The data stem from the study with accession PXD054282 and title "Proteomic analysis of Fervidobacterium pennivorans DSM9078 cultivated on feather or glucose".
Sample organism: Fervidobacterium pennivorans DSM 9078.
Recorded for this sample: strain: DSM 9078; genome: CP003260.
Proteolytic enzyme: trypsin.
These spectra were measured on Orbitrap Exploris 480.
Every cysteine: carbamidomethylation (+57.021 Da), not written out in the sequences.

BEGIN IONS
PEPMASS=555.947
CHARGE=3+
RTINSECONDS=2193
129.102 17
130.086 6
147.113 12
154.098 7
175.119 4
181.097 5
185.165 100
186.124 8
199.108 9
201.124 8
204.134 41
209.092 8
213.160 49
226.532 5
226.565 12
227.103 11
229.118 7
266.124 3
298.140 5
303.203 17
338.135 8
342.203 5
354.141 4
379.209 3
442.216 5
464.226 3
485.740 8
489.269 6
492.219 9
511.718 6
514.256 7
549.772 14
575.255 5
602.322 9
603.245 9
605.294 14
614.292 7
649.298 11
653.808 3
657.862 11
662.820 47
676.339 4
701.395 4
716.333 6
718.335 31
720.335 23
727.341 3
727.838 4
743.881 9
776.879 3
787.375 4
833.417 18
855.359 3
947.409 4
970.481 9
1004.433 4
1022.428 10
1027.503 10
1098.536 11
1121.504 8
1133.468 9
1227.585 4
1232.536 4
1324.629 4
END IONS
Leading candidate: IVEPEAGHLACGEVGK 99%
Modified residues: only the fixed ones
Backbone bonds with an ion: 14 of 15
From protein: Coenzyme A biosynthesis bifunctional protein CoaBC (coaBC, H9UDH5)
Residues: 143-158
Organism: Fervidobacterium pennivorans
Precursor neutral mass: 1664.819 Da
Order taken from the database: G12-E13
Fragment ions:
- 147.113: y1+
- 204.134: y2+
- 303.203: y3+
- 489.269: y5+
- 649.298: y6+
- 720.335: y7+
- 970.481: y9+
- 485.740: y9++
- 1027.503: y10+
- 514.256: y10++
- 1098.536: y11+
- 549.772: y11++
- 1227.585: y12+
- 614.292: y12++
- 1324.629: y13+
- 662.820: y13++
- 442.216: y13+++
- 727.341: y14++
- 776.879: y15++
- 213.160: b2+
- 342.203: b3+
- 833.417: b8+
- 129.102: y1-H2O+
- 130.086: y1-NH3+
- 186.124: y2-H2O+
- 605.294: y12-H2O++
- 653.808: y13-H2O++
- 718.335: y14-H2O++
- 185.165: a2+
- 199.108: internal EP-CO
- 201.124: internal VE-CO
- 209.092: internal EP-H2O
- 227.103: internal EP
- 229.118: internal VE
- 266.124: internal AGH
- 298.140: internal PEA
- 379.209: internal AGHL
- 492.219: internal PEAGH
- 727.838: y14++ isotope